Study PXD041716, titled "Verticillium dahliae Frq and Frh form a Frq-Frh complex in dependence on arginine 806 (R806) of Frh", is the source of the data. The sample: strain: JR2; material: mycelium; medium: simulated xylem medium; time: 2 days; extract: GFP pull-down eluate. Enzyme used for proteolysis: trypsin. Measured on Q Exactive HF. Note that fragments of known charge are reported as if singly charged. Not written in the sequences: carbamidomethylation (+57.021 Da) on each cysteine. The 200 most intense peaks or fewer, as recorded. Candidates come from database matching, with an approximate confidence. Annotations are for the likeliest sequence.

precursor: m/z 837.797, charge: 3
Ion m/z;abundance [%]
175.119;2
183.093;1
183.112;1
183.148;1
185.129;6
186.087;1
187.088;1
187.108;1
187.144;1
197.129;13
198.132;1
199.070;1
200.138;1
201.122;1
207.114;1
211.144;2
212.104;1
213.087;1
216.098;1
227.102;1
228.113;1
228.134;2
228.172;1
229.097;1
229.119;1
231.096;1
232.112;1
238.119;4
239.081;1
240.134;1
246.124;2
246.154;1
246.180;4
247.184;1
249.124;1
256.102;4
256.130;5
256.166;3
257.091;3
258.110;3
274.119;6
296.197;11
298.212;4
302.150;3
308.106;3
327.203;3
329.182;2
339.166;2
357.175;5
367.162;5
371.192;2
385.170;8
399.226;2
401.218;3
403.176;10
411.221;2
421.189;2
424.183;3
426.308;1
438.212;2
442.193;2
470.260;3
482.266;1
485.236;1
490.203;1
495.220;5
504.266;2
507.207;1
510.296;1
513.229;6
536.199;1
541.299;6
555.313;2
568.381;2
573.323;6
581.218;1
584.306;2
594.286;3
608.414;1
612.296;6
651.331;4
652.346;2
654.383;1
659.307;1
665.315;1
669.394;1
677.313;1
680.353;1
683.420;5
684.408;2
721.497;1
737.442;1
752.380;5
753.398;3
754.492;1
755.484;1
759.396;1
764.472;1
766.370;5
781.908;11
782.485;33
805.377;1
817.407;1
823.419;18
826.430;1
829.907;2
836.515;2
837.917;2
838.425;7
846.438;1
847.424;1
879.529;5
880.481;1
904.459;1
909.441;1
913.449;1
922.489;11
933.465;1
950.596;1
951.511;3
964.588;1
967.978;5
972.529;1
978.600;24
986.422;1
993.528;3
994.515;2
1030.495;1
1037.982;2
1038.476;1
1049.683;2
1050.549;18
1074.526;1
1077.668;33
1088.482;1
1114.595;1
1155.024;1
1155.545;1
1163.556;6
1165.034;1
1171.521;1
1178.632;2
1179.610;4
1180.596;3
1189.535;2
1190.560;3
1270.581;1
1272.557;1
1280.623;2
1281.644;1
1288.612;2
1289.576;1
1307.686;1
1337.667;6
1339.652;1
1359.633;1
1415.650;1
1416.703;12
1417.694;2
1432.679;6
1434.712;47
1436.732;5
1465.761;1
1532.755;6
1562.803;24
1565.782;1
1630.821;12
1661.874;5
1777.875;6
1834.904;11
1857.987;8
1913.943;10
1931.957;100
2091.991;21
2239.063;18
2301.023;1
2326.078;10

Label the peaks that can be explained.
246.180 y2; 504.266 y4; 651.331 y5; 752.380 y6; 823.419 y7; 922.489 y8; 993.528 y9; 1050.549 y10; 1280.623 y12; 1337.667 y13; 1434.712 y14; 426.308 b4; 568.381 b6; 782.485 b8; 879.529 b9; 978.600 b10; 1077.668 b11; 228.172 y2-H2O; 1416.703 y14-H2O; 296.197 b3-NH3; 764.472 b8-H2O; 228.134 int GAV; 238.119 int PGT-H2O; 256.130 int PGT; 256.166 int AIA; 258.110 int AAD; 298.212 int LAI; 327.203 int AIAA; 357.175 int AADV; 371.192 int IAAD; 385.170 int PGTE; 411.221 int DVPV; 442.193 int PGTEG; 507.207 int TFEE; 513.229 int PGTEGA; 247.184 y2 isotope; 1417.694 y14-H2O isotope

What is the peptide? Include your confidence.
{"KLAIAADVPVVPGTEGAVATFEEVK": 0.99}